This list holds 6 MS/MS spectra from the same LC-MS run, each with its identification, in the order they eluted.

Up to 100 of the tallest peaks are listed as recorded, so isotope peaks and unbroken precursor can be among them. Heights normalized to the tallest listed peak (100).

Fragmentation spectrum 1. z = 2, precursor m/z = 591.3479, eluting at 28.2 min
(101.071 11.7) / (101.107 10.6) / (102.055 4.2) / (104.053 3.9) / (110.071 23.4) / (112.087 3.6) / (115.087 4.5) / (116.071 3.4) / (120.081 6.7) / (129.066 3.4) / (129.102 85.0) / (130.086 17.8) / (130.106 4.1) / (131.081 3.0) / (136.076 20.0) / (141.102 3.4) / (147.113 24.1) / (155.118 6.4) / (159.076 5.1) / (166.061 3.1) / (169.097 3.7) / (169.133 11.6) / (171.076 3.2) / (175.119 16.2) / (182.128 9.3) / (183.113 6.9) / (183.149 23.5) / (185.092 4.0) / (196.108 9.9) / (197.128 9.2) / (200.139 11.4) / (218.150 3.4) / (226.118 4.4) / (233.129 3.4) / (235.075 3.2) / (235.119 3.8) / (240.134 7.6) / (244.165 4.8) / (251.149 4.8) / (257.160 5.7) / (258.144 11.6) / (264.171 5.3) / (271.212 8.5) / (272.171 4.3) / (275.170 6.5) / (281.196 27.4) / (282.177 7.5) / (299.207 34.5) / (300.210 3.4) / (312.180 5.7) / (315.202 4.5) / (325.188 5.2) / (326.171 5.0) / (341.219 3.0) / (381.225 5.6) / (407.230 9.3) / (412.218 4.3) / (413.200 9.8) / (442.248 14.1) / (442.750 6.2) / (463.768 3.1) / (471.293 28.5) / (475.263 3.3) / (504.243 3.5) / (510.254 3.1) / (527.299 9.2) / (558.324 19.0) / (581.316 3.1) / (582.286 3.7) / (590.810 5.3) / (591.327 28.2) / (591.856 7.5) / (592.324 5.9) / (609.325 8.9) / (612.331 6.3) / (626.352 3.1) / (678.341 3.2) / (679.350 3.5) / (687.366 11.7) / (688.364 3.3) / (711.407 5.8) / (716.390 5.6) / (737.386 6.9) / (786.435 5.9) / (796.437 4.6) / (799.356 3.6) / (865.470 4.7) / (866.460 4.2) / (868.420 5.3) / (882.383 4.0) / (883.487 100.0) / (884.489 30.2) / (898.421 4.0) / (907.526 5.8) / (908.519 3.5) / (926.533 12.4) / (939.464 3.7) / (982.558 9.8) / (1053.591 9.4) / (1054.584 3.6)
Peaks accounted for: 147.11 (y1), 275.17 (y2), 471.29 (y4), 558.32 (y5), 687.37 (y6), 786.44 (y7), 883.49 (y8), 442.25 (y8 2+), 982.56 (y9), 1053.59 (y10), 527.30 (y10 2+), 200.14 (b2), 299.21 (b3), 711.41 (b7), 907.53 (b9), 129.10 (y1-H2O), 130.09 (y1-NH3), 257.16 (y2-H2O), 258.14 (y2-NH3), 865.47 (y8-H2O), 866.46 (y8-NH3), 182.13 (b2-H2O), 183.11 (b2-NH3), 281.20 (b3-H2O), 101.11 (a1), 271.21 (a3), 169.13 (internal VP-CO), 185.09 (internal SP), 197.13 (internal VP), 325.19 (internal PVQ), 326.17 (internal PVE), 412.22 (internal SPVQ), 413.20 (internal PVES), 510.25 (internal PVESP), 609.33 (internal PVESPV), 101.07 (immonium Q), 102.06 (immonium E), 130.11 (y1-H2O 13C), 300.21 (b3 13C), 442.75 (y8 2+ 13C), 688.36 (y6 13C), 884.49 (y8 13C)
ID: KAVPVESPVQK
Match confidence: 0.99
Formula: C53H92N14O16; Share of listed intensity explained: 63%; Protein's organism: Homo sapiens; Observed mass: 1180.681 Da

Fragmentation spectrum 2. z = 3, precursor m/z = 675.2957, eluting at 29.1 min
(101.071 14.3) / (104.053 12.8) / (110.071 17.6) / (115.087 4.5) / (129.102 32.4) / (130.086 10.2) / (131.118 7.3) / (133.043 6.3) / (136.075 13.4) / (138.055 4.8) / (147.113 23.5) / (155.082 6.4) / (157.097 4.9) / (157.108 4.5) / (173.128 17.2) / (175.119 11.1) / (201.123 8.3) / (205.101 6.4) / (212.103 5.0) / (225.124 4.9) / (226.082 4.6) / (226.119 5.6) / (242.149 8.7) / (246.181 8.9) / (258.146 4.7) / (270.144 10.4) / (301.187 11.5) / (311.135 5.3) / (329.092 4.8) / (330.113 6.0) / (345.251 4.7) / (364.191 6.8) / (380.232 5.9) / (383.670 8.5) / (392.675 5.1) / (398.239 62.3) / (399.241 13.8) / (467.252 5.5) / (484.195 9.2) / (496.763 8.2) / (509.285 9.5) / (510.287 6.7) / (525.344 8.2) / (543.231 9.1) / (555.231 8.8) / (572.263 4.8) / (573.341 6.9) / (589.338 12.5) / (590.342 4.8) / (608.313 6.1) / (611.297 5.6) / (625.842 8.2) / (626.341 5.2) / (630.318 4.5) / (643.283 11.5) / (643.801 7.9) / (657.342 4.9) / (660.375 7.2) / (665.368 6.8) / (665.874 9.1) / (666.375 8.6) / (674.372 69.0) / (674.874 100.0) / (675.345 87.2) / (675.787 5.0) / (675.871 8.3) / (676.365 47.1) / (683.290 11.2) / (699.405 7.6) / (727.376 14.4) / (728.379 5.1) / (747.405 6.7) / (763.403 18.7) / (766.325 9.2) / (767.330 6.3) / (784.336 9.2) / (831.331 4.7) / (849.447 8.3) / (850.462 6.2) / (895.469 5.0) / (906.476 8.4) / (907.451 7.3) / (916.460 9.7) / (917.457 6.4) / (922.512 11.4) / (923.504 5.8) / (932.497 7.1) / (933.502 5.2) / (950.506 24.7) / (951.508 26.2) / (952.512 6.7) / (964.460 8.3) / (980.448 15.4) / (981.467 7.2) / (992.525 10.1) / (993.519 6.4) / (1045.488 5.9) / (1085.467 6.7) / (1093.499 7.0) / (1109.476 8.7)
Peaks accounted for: 147.11 (y1), 246.18 (y2), 345.25 (y3), 173.13 (y3 2+), 573.34 (y5), 660.38 (y6), 747.41 (y7), 964.46 (y9), 1093.50 (y10), 484.20 (b4), 555.23 (b5), 683.29 (b6), 784.34 (b7), 392.68 (b7 2+), 129.10 (y1-H2O), 130.09 (y1-NH3), 155.08 (b2-CH4SO), 766.33 (b7-H2O), 383.67 (b7-H2O 2+), 101.07 (immonium Q), 104.05 (immonium M), 110.07 (immonium H), 133.04 (immonium C(cam)), 767.33 (b7-H2O 13C)
ID: AM[+15.9949]HQAQTM[+15.9949]EGC[+57.0215]SSPMVVK
Match confidence: 0.98
Formula: C80H134N24O29S4; Share of listed intensity explained: 22%; Protein's organism: Homo sapiens; Observed mass: 2022.865 Da

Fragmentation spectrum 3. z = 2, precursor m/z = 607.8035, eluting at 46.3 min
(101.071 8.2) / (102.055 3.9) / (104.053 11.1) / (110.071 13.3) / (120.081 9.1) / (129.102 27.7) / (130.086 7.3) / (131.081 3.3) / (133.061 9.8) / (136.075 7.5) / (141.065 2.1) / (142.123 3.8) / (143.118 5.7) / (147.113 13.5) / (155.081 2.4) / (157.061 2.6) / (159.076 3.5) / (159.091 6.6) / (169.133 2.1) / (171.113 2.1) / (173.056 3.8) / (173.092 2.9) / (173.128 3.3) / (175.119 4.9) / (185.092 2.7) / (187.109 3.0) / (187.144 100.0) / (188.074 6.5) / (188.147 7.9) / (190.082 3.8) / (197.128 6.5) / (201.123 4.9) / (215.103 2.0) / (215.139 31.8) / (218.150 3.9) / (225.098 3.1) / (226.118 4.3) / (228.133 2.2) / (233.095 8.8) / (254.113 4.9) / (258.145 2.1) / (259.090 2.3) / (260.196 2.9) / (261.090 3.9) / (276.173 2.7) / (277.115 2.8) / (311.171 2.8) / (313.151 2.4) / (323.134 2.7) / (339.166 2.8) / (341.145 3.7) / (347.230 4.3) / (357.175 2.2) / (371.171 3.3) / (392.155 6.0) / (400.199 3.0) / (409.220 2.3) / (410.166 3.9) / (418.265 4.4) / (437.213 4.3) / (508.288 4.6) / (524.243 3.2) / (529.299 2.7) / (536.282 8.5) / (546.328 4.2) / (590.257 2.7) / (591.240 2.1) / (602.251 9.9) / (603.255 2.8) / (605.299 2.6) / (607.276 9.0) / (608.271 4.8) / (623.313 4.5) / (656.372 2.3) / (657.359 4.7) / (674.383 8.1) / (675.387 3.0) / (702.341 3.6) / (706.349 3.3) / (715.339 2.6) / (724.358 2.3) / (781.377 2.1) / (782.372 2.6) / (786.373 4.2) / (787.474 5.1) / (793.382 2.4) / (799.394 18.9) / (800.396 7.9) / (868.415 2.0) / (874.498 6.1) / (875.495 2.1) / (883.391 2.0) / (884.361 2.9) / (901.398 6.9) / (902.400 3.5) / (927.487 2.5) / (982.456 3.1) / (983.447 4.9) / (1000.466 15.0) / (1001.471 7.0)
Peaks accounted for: 133.06 (y1), 190.08 (y2), 277.12 (y3), 602.25 (y6), 715.34 (y7), 786.37 (y8), 901.40 (y9), 1000.47 (y10), 215.14 (b2), 173.06 (y2-NH3), 883.39 (y9-H2O), 982.46 (y10-H2O), 983.45 (y10-NH3), 197.13 (b2-H2O), 187.14 (a2), 409.22 (internal ALHS), 437.21 (internal DALH), 110.07 (immonium H), 188.15 (a2 13C), 603.26 (y6 13C), 902.40 (y9 13C), 1001.47 (y10 13C)
ID: TIVDALHSTSGN
Match confidence: 0.99
Formula: C50H83N15O20; Share of listed intensity explained: 40%; Protein's organism: Homo sapiens; Observed mass: 1213.592 Da

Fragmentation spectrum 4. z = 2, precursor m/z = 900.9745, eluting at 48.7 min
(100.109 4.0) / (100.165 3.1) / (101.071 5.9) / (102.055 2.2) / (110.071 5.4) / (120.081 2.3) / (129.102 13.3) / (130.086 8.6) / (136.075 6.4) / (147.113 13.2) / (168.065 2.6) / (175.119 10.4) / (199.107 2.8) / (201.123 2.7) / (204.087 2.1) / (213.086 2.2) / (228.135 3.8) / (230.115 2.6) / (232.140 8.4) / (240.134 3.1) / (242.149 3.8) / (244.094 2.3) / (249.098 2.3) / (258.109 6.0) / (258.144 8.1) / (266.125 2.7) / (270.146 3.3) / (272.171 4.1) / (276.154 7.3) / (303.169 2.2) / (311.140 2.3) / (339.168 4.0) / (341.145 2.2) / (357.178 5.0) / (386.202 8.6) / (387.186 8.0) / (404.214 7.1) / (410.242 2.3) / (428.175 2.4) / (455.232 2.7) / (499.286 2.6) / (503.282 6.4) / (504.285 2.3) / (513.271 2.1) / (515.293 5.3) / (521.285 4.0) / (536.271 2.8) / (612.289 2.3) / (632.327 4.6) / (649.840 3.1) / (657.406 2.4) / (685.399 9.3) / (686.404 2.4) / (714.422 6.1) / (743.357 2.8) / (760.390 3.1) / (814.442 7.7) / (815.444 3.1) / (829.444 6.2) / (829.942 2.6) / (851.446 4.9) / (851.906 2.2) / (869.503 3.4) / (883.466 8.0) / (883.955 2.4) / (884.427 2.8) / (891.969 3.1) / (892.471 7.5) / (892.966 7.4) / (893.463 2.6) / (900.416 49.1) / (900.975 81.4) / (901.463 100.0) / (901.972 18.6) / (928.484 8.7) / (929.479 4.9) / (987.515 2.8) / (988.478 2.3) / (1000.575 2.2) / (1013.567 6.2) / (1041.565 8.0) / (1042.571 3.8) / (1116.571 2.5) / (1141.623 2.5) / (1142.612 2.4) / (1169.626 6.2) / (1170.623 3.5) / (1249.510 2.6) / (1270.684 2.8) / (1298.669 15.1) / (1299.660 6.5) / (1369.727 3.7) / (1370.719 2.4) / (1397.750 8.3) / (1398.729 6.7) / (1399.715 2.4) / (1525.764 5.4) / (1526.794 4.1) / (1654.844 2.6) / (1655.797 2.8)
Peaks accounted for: 147.11 (y1), 276.15 (y2), 404.21 (y3), 503.28 (y4), 632.33 (y5), 760.39 (y6), 987.52 (y8), 515.29 (b5), 685.40 (b7), 814.44 (b8), 928.48 (b9), 1041.57 (b10), 521.29 (b10 2+), 1169.63 (b11), 1298.67 (b12), 649.84 (b12 2+), 1397.75 (b13), 1654.84 (b15), 129.10 (y1-H2O), 130.09 (y1-NH3), 258.14 (y2-H2O), 386.20 (y3-H2O), 387.19 (y3-NH3), 743.36 (y6-NH3), 657.41 (a7), 1013.57 (a10), 891.97 (precursor-H2O 2+), 892.47 (precursor-NH3 2+), 900.98 (precursor 2+), 228.14 (internal NI), 230.12 (internal QE-CO), 242.15 (internal IQ), 244.09 (internal EN), 258.11 (internal QE), 339.17 (internal IEN-H2O), 357.18 (internal IEN), 101.07 (immonium Q), 102.06 (immonium E), 504.29 (y4 13C), 686.40 (b7 13C), 815.44 (b8 13C), 892.97 (precursor-NH3 2+ 13C), 893.46 (precursor-NH3 2+ 13C2), 1042.57 (b10 13C), 1170.62 (b11 13C)
ID: RSSAIGIENIQEVQEK
Match confidence: 0.99
Formula: C75H129N23O28; Share of listed intensity explained: 48%; Protein's organism: Homo sapiens; Observed mass: 1799.934 Da

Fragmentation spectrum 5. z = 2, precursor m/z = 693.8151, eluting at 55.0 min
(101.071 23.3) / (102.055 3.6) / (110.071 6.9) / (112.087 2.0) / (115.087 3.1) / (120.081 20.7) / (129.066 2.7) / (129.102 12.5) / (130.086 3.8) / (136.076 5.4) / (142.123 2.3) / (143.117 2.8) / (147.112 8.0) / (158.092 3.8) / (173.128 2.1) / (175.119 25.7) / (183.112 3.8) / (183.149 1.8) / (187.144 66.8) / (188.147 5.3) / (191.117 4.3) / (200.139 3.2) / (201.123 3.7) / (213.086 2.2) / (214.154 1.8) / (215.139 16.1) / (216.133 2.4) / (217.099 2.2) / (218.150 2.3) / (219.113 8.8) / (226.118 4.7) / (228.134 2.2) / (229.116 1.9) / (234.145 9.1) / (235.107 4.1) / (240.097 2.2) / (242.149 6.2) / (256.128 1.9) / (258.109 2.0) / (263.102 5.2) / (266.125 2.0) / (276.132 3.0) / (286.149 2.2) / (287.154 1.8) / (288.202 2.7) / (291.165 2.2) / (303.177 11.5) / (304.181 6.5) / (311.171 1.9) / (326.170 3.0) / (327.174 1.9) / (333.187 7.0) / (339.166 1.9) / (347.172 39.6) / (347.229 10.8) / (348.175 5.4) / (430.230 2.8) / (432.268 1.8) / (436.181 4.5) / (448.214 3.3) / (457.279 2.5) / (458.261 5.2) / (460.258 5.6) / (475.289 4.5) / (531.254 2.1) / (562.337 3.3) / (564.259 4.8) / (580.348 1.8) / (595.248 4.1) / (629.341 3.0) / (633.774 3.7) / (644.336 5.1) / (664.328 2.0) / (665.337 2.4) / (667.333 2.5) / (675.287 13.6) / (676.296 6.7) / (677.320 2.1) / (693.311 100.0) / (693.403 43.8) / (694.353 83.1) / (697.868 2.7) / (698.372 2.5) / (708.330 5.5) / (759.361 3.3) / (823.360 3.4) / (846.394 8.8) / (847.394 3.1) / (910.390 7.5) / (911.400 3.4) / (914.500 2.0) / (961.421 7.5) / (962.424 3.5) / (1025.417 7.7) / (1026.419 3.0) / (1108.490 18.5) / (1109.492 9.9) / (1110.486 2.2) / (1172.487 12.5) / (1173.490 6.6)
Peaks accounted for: 175.12 (y1), 333.19 (y3), 448.21 (y4), 595.25 (y5), 708.33 (y6), 823.36 (y7), 910.39 (y8), 1025.42 (y9), 1172.49 (y10), 215.14 (b2), 564.26 (b5), 158.09 (y1-NH3), 531.25 (y5-CH4SO), 644.34 (y6-CH4SO), 759.36 (y7-CH4SO), 846.39 (y8-CH4SO), 961.42 (y9-CH4SO), 1108.49 (y10-CH4SO), 187.14 (a2), 112.09 (immonium R-NH3), 120.08 (immonium F), 188.15 (a2 13C), 847.39 (y8-CH4SO 13C), 911.40 (y8 13C), 962.42 (y9-CH4SO 13C), 1026.42 (y9 13C), 1109.49 (y10-CH4SO 13C), 1110.49 (y10-CH4SO 13C2), 1173.49 (y10 13C)
ID: TIFDSDLM[+15.9949]DSAR
Match confidence: 0.99
Formula: C57H91N15O23S; Share of listed intensity explained: 33%; Protein's organism: Homo sapiens; Observed mass: 1385.616 Da

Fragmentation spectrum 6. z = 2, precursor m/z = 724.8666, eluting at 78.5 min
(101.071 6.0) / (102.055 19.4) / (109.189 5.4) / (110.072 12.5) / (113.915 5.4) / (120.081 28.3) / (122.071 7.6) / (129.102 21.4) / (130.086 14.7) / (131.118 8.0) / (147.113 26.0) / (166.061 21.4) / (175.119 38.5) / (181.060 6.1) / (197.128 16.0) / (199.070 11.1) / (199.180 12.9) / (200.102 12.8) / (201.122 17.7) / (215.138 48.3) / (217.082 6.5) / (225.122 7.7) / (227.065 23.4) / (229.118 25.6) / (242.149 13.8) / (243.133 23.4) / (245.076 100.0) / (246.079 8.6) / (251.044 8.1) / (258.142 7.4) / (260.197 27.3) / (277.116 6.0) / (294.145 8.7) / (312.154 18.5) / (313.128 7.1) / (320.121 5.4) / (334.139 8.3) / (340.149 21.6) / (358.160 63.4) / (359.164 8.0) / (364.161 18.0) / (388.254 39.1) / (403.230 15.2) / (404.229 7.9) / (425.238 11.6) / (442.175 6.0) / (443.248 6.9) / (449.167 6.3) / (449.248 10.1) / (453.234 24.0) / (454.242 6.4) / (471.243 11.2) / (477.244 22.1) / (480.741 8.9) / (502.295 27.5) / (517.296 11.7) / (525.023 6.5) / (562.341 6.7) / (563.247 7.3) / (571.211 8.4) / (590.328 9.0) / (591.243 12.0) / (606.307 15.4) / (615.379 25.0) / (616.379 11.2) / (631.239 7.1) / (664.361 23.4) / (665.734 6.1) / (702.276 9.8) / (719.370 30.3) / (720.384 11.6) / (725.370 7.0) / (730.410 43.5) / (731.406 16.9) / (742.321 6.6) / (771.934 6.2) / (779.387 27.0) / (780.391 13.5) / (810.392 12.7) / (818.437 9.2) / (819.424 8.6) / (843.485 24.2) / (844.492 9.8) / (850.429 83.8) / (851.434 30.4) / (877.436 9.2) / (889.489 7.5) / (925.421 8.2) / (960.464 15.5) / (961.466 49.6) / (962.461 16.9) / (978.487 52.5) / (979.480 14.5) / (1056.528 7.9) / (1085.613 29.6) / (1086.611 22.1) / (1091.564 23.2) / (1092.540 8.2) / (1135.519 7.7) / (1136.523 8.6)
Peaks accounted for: 147.11 (y1), 260.20 (y2), 388.25 (y4), 517.30 (y5), 664.36 (y6), 779.39 (y7), 850.43 (y8), 978.49 (y9), 1091.56 (y10), 245.08 (b2), 358.16 (b3), 471.24 (b4), 129.10 (y1-H2O), 130.09 (y1-NH3), 961.47 (y9-NH3), 480.74 (y9-H2O 2+), 227.07 (b2-H2O), 340.15 (b3-H2O), 453.23 (b4-H2O), 102.06 (a1), 217.08 (a2), 443.25 (a4), 200.10 (internal QA), 201.12 (internal DL-CO), 229.12 (internal DL), 242.15 (internal LQ), 277.12 (internal FE), 334.14 (internal ADF), 449.17 (internal DFEG), 101.07 (immonium Q), 120.08 (immonium F), 246.08 (b2 13C), 359.16 (b3 13C), 780.39 (y7 13C), 851.43 (y8 13C), 962.46 (y9-NH3 13C)
ID: EDLLQADFEGALK
Match confidence: 0.99
Formula: C64H101N15O23; Share of listed intensity explained: 51%; Protein's organism: Homo sapiens; Observed mass: 1447.719 Da

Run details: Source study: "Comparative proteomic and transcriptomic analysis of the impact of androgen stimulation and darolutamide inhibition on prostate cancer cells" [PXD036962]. The origin of the sample is Homo sapiens. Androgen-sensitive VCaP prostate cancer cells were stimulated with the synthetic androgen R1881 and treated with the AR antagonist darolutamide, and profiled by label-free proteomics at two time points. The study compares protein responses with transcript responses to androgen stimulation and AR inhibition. Sample conditions: strain: VCaP; material: prostate cancer cell line. Digestion enzyme: trypsin. The peptide ions were fragmented by HCD; the mass spectrometer was Q Exactive Plus.